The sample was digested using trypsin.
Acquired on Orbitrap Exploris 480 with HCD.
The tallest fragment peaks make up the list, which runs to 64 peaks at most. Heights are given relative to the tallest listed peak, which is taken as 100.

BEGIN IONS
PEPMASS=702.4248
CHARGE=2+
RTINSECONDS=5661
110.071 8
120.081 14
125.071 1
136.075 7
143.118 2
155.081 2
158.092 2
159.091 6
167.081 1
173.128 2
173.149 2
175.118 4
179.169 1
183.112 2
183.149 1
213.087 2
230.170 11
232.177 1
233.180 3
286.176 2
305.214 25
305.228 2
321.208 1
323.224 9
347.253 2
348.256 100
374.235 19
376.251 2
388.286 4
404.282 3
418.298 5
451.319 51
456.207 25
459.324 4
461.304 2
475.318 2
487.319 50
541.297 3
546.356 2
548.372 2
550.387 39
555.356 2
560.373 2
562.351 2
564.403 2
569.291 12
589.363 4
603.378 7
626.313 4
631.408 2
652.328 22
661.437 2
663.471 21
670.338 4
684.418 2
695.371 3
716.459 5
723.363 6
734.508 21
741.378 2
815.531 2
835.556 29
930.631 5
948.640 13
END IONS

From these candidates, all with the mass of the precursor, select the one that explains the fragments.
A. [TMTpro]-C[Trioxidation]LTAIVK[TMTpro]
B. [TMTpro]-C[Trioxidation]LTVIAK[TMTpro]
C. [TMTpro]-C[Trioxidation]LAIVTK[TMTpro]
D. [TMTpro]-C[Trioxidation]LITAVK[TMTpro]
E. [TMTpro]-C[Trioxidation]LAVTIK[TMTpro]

A: [TMTpro]-C[Trioxidation]LTAIVK[TMTpro]. The counts of b and y ions that match are 10 for A, 7 for B, 5 for C, 6 for D and 6 for E.

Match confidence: very likely
Marked peaks: 286.18 internal-LTA | 305.21 cleaved tag | 451.32 y1 | 456.21 b1 | 541.30 a2 | 550.39 y2 | 569.29 b2 | 652.33 b3-18 | 663.47 y3 | 670.34 b3 | 723.36 b4-18 | 734.51 y4 | 741.38 b4 | 835.56 y5 | 930.63 y6-18 | 948.64 y6